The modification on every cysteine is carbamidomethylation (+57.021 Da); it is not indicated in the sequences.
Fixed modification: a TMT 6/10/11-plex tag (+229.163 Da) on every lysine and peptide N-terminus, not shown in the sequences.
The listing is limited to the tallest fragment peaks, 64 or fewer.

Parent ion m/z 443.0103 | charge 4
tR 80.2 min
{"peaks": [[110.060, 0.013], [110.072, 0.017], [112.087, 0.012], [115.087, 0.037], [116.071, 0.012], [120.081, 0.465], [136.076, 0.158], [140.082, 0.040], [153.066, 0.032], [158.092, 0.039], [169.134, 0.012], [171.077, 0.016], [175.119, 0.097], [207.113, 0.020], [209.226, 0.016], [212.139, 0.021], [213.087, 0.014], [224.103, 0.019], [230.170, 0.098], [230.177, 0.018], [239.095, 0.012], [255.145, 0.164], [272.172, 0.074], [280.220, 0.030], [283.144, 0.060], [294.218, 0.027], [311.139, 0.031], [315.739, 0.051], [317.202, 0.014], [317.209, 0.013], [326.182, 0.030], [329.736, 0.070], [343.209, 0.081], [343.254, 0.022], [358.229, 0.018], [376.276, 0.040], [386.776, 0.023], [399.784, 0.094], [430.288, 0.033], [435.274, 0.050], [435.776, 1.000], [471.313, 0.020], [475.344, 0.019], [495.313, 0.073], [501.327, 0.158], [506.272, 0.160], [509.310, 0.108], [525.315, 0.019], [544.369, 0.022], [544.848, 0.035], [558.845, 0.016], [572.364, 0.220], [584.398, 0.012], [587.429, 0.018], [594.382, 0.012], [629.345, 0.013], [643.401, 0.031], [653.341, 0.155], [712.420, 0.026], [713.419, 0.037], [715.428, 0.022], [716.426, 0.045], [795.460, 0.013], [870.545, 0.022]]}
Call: KAPDFVFYAPR - 99%
Calculated mass: 1768.0078 Da; Explained intensity: 67%; Backbone bonds with an ion: 9 of 10; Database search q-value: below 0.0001; Neutral mass: 1768.012 Da; Residues the ladder does not order: P3-D4
Assigned peaks:
112.087 → R-NH3 immonium
120.081 → F immonium
136.076 → Y immonium
158.092 → y(1)-NH3+
175.119 → y(1)+
213.087 → int(PD)
230.170 → cleaved tag
255.145 → y(2)-NH3+
272.172 → y(2)+
283.144 → int(FY-CO)
294.218 → b(1)++
311.139 → int(FY)
326.182 → y(3)-NH3+
329.736 → b(2)++
343.209 → y(3)+
435.776 → b(4)++
506.272 → y(4)+
509.310 → b(5)++
558.845 → b(6)++
587.429 → b(1)+
653.341 → y(5)+
870.545 → b(4)+

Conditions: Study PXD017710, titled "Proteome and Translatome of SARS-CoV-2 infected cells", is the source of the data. The sample was taken from Homo sapiens. Experimental condition: run type: fraction series; material: cells; fraction: 7. Proteins were cut into peptides with trypsin. The mass spectrometer used was Q Exactive HF, with HCD as the fragmentation method.